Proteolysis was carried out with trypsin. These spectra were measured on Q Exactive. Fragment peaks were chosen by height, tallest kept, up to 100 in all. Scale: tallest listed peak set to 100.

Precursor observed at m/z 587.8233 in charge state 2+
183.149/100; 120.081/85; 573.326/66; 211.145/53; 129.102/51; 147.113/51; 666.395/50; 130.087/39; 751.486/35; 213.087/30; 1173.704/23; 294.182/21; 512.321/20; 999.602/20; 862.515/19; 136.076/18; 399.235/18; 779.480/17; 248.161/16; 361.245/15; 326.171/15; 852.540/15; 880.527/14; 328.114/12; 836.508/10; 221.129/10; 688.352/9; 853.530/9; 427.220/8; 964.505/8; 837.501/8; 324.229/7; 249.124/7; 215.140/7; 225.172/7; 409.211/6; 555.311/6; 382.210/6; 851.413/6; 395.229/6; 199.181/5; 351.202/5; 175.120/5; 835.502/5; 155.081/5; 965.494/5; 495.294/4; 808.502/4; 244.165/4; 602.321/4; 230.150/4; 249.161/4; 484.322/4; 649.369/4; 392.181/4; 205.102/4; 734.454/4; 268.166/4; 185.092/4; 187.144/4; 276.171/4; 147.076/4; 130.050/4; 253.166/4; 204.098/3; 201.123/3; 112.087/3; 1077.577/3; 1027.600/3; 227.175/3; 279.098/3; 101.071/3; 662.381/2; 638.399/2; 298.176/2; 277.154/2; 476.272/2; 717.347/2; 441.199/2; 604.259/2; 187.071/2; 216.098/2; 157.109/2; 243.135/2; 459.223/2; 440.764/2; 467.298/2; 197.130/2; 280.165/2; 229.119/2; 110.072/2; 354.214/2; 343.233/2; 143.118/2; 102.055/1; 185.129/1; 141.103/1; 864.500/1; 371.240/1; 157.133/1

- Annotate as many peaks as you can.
  y1 +K	147.113
y2 +T	248.161
y3 +L	361.245
y4 +D	476.272
y5 +P	573.326
y6 +D	688.352
y7 +Y	851.413
y8 +L	964.505
y9 +L	1077.577
b2 +PL	211.145
b3 +L	324.229
b5 +YD	602.321
y1-H2O	129.102
y1-NH3	130.087
y2-H2O	230.150
y3-H2O	343.233
y5-H2O	555.311
a2	183.149
int. PDL	326.171
int. DPD	328.114
int. LYD	392.181
int. PDLT	427.220
int. DPDL	441.199
imm. Y	136.076

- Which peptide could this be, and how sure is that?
  PLLYDPDLTK
ID confidence: confident, 99%

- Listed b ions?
  b2, b3 and b5.

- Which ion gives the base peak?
  The ion a2 gives the peak at m/z 183.149; it corresponds to the first 2 residues (PL), charge 1+, minus CO.